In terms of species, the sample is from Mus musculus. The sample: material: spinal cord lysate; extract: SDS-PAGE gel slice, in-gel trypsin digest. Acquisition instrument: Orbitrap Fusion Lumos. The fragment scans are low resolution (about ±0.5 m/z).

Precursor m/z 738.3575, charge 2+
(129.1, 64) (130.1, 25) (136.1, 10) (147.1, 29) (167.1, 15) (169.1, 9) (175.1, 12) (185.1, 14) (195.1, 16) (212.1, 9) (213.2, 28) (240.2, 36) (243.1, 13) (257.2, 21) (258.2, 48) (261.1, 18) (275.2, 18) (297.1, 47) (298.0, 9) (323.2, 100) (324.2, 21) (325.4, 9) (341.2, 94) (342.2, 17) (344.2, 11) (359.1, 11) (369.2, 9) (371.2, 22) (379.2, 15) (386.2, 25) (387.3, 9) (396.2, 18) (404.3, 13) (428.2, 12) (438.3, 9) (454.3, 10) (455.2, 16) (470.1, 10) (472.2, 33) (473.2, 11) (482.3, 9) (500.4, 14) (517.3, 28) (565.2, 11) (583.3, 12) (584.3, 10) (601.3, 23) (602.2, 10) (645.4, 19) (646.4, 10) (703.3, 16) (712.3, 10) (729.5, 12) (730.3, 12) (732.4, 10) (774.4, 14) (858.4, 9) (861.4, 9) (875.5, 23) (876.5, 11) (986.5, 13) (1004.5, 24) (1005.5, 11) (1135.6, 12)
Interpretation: [-17.0265]-QTQMETEKLEQK (prob. 0.99)
Elemental formula: C61H102N16O24S; Calculated monoisotopic mass: 1474.6974 Da; Mass error: +2.1 ppm; Protein: Presequence protease, mitochondrial (Pitrm1, Q8K411); Location: 514-525; Protein's organism: Mus musculus; Order not shown by the fragments: Q1-T2
Labelled peaks: y(1) +K (147.1), y(2) +Q (275.2), y(3) +E (404.3), y(4) +L (517.3), y(5) +K (645.4), y(6) +E (774.4), y(7) +T (875.5), y(7)^2 (438.3), y(8) +E (1004.5), y(9) +M (1135.6), b(2) +[-17.0265]-QT (213.2), b(3) +Q (341.2), b(4) +M (472.2), b(5) +E (601.3), y(1)-18 (129.1), y(2)-18 (257.2), y(2)-17 (258.2), y(3)-18 (386.2), b(2)-18 (195.1), b(3)-18 (323.2), b(4)-18 (454.3), b(4)-17 (455.2), b(5)-18 (583.3), a(2) (185.1), precursor-18^2 (729.5), b(4) M+1 (473.2), b(5) M+1 (602.2), y(5) M+1 (646.4), y(7) M+1 (876.5), y(8) M+1 (1005.5)